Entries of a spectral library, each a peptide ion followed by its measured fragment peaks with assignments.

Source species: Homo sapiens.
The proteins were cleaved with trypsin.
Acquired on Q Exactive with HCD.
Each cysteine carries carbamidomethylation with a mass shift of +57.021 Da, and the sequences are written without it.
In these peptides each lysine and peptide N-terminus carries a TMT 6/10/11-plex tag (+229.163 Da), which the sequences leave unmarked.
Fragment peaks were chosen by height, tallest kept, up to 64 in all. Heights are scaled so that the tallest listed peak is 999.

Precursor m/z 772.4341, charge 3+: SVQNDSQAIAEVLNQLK
120.081 122
136.076 72
157.097 65
185.128 94 internal AI
197.129 114
199.108 84
201.087 158 internal AE
201.123 76
216.098 100 internal SQ
226.082 67
227.103 250
230.077 100 internal ND
230.170 510 intact tag
243.108 73 internal QN
243.134 111
248.181 154
286.140 77
317.202 88 b1
340.186 81
376.276 888 y1
387.203 174
400.276 75
416.270 226 b2
421.714 158
430.228 70
430.719 240
473.329 81
485.743 204
489.360 611 y2
494.748 190
514.319 160
521.261 77
521.756 80
530.267 999
532.292 86
544.329 404 b3
586.810 87
599.409 103 y3-18
600.390 79 y3-17
617.418 199 y3
627.403 230
658.371 118 b4
679.361 201
696.418 71
714.434 258 y4-17
731.461 443 y4
778.430 160
801.465 77
827.517 76 y5-17
835.451 90
842.421 115 b6-18
844.545 301 y5
860.432 184 b6
943.608 72 y6
960.496 66 a7
964.493 269
973.515 154
988.491 290 b7
1059.526 662 b8
1143.698 67 y8
1172.609 138 b9
1215.620 105
1249.624 83
1372.691 76 b11
Estimated probability: 99%

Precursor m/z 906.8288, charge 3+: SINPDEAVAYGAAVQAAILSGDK
136.076 240 immonium Y
143.118 57 internal AV-28
171.113 57 internal AV
200.103 179 internal QA
207.113 44 internal AY-28
213.087 96 internal PD
221.092 104 internal YG
228.134 125 internal IN
230.170 502 intact tag
235.107 71 internal AY
271.140 142 internal QAA
292.129 251 internal AYG
299.171 202 internal AVQ
317.202 80 b1
335.171 47
342.130 207 internal PDE
363.166 97 internal AYGA
370.209 102 internal AAVQ
376.276 944 y1
378.708 167
413.166 59 internal PDEA
430.286 130 b2
434.203 45
434.715 51
443.229 801
469.743 56
478.748 999
491.303 165 y2
519.276 58
528.282 879
533.272 55
544.329 684 b3
548.324 749 y3
554.796 75
563.801 832
617.348 51 y4-18
635.357 943 y4
645.333 191
673.843 314
709.361 140
745.379 58
748.441 670 y5
756.409 324 b5
861.524 287 y6
885.453 375 b6
893.965 56
894.464 91
928.493 52 a7
932.562 321 y7
938.478 60 b7-18
956.489 984 b7
1003.600 209 y8
1027.553 52
1055.558 551 b8
1114.630 61 y9-17
1126.595 618 b9
1131.657 170 y9
1230.725 65 y10
1289.657 145 b10
1346.675 86 b11
1417.717 90 b12
1418.719 94 b12 13C
1488.750 103 b13
1587.820 50 b14
Estimated probability: 99%

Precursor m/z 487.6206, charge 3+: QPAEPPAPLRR
141.102 76 internal PA-28
158.092 95 y1-17
169.097 102 internal PA
173.150 86
175.119 422 y1
186.153 105
188.160 128
228.144 69
230.170 999 intact tag
247.196 72
248.181 711
263.663 69
266.149 59 internal PPA
271.182 81 y4^2
272.172 62
272.192 134
273.176 93
298.139 63 internal PAE
330.234 217 a1
331.218 159 y2
355.226 256 y6^2
357.225 56
358.229 997 b1
359.212 95
365.238 145
366.749 101
367.246 95 internal PLR
376.275 172
385.255 56
395.240 93 y7-17^2
403.753 517 y7^2
426.255 65
455.281 63 b2
472.296 62
477.323 74
497.766 180
498.324 104 a3
506.318 59
524.331 146 y4-17
526.318 357 b3
535.337 97 internal PAPLR
541.357 149 y4
552.320 174 y10^2
553.345 124
559.329 72
560.960 83
562.286 82
565.840 129
589.321 77
595.368 65 y5-17
612.394 74 y5
627.366 180 a4
632.387 81 internal PPAPLR
634.313 54
649.414 69
650.397 96
652.883 73
655.361 551 b4
687.389 70
692.420 209 y6-17
709.445 180 y6
717.353 55
789.473 92 y7-17
806.496 74 y7
Estimated probability: 99%